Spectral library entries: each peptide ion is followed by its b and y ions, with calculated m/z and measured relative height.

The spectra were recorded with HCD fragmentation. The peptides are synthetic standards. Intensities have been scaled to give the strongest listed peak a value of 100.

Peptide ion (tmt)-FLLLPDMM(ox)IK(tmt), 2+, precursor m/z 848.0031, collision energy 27
376.2757=16 <y1>; 377.2386=22 <b1>; 489.3598=4 <y2>; 490.2613=2 <y6^2+>; 490.3227=28 <b2>;
546.8033=2 <y7^2+>; 603.4067=54 <b3>; 636.3952=2 <y3>; 659.8875=1 <y9^2+>; 716.4908=100 <b4>;
767.4357=22 <y4>; 882.4626=2 <y5>; 928.5705=17 <b6>; 979.5154=64 <y6>; 1059.6110=2 <b7>;
1092.5995=13 <y7>; 1205.6835=7 <y8>; 1206.6464=3 <b8>; 1318.7676=5 <y9>; 1319.7305=4 <b9>

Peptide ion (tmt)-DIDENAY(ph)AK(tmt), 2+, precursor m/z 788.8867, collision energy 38
345.1971=100 <b1>; 376.2757=49 <y1>; 447.3128=28 <y2>; 458.2812=21 <b2>; 573.3082=68 <b3>;
690.3425=9 <y3>; 702.3508=15 <b4>; 761.3796=11 <y4>; 816.3937=15 <b5>; 875.4225=8 <y5>;
887.4308=11 <b6>; 1004.4651=7 <y6>; 1119.4921=6 <y7>; 1130.4604=7 <b7>; 1201.4976=4 <b8>;
1232.5762=5 <y8>

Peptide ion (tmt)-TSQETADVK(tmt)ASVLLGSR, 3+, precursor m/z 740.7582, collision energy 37
175.1190=83 <y1>; 262.1510=6 <y2>; 319.1725=19 <y3>; 331.2179=57 <b1>; 418.2499=32 <b2>;
432.2565=19 <y4>; 545.3406=22 <y5>; 546.3085=35 <b3>; 580.3716=13 <y9^2+>; 629.9059=77 <y10^2+>;
644.4090=13 <y6>; 675.3511=47 <b4>; 687.4193=5 <y11^2+>; 709.8982=26 <b9^2+>; 745.4167=19 <b10^2+>;
773.4617=10 <y13^2+>; 776.3987=29 <b5>; 788.9328=42 <b11^2+>; 802.4781=43 <y8>; 837.9830=12 <y14^2+>;
838.4670=21 <b12^2+>; 847.4359=16 <b6>; 895.0090=12 <b13^2+>; 945.5283=17 <y16^2+>; 962.4628=100 <b7>;
1023.5778=16 <b16^2+>; 1061.5312=22 <b8>; 1159.7361=9 <y9>; 1373.8314=12 <y11>

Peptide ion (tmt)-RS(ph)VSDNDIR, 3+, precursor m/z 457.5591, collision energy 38
175.1190=28 <y1>; 193.6393=10 <b1^2+>; 277.1385=14 <b2^2+>; 288.2030=100 <y2>; 386.2713=3 <b1>;
403.2299=2 <y3>; 427.7022=6 <b5^2+>; 484.7236=8 <b6^2+>; 517.2729=10 <y4>; 542.2371=13 <b7^2+>;
632.2998=5 <y5>; 719.3318=7 <y6>; 818.4003=3 <y7>

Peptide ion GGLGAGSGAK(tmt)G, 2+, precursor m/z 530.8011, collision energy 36
228.1343=9 <b3>; 285.1557=11 <b4>; 324.6975=3 <y5^2+>; 356.1928=6 <b5>; 413.2143=1 <b6>;
417.2375=2 <y8^2+>; 433.2972=27 <y2>; 473.7796=2 <y9^2+>; 493.2850=2 <b10^2+>; 504.3343=16 <y3>;
561.3558=52 <y4>; 648.3878=35 <y5>; 705.4092=100 <y6>; 776.4464=21 <y7>; 833.4678=26 <y8>

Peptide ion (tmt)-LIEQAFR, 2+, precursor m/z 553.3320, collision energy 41
175.1190=100 <y1>; 322.1874=12 <y2>; 343.2543=70 <b1>; 393.2245=11 <y3>; 456.3383=59 <b2>;
521.2831=44 <y4>; 585.3809=91 <b3>; 650.3256=19 <y5>; 713.4395=77 <b4>; 763.4097=34 <y6>;
784.4766=33 <b5>

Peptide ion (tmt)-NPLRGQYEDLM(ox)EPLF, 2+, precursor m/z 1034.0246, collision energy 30
166.0863=3 <y1>; 279.1703=20 <y2>; 344.2131=27 <b1>; 376.2231=68 <y3>; 505.2657=7 <y4>;
529.8008=4 <b7^2+>; 554.3500=4 <b3>; 594.3221=9 <b8^2+>; 651.8356=92 <b9^2+>; 708.3777=27 <b10^2+>;
710.4510=5 <b4>; 781.8954=36 <b11^2+>; 813.8953=3 <y13^2+>; 846.4167=100 <b12^2+>; 894.9431=35 <b13^2+>;
951.4850=43 <b14^2+>; 1058.5945=4 <b7>; 1187.6371=7 <b8>; 1302.6639=22 <b9>; 1415.7480=8 <b10>;
1562.7834=5 <b11>; 1691.8260=14 <b12>

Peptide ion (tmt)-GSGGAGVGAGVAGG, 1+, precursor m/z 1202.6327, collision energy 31
204.0979=2 <y3>; 287.1917=11 <b1>; 360.1878=1 <y5>; 374.2237=16 <b2>; 431.2452=13 <b3>;
488.2666=23 <b4>; 559.3038=47 <b5>; 587.3148=2 <y8>; 616.3252=70 <b6>; 644.3362=3 <y9>;
715.3936=100 <b7>; 772.4151=57 <b8>; 829.4163=2 <y12>; 843.4522=60 <b9>; 900.4736=76 <b10>;
916.4483=1 <y13>; 999.5421=82 <b11>; 1070.5792=49 <b12>; 1127.6007=14 <b13>

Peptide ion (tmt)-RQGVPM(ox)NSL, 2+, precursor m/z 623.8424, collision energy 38
132.1019=11 <y1>; 219.1339=31 <y2>; 333.1768=11 <y3>; 335.7135=28 <b4^2+>; 384.2399=40 <b5^2+>;
386.2713=20 <b1>; 457.7576=28 <b6^2+>; 480.2122=3 <y4>; 514.7791=28 <b7^2+>; 558.2951=23 <b8^2+>;
571.3514=23 <b3>; 577.2650=34 <y5>; 670.4198=100 <b4>; 767.4725=3 <b5>; 914.5079=5 <b6>;
1028.5509=17 <b7>

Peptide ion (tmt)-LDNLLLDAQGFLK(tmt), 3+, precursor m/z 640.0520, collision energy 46
343.2543=14 <b1>; 376.2757=53 <y1>; 458.2812=36 <b2>; 489.3598=35 <y2>; 572.3242=100 <b3>;
636.4282=10 <y3>; 685.4082=88 <b4>; 693.4497=24 <y4>; 798.4922=33 <b5>; 821.5082=2 <y5>;
892.5453=2 <y6>; 911.5764=4 <b6>; 1026.6033=11 <b7>

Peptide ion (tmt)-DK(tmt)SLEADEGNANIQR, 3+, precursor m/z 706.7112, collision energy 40
175.1190=100 <y1>; 303.1775=8 <y2>; 345.1971=27 <b1>; 351.7312=4 <b2^2+>; 395.2472=17 <b3^2+>;
451.7892=18 <b4^2+>; 516.3105=36 <b5^2+>; 530.3045=8 <y4>; 551.8290=12 <b6^2+>; 601.3416=7 <y5>;
609.3425=53 <b7^2+>; 673.8638=20 <b8^2+>; 702.3746=23 <b9^2+>; 759.3960=36 <b10^2+>; 772.4060=36 <y7>;
794.9146=18 <b11^2+>; 851.9360=10 <b12^2+>; 887.4683=15 <y14^2+>; 901.4486=49 <y8>; 972.5074=18 <b14^2+>;
1016.4756=13 <y9>; 1031.6138=7 <b5>; 1087.5127=23 <y10>; 1216.5553=15 <y11>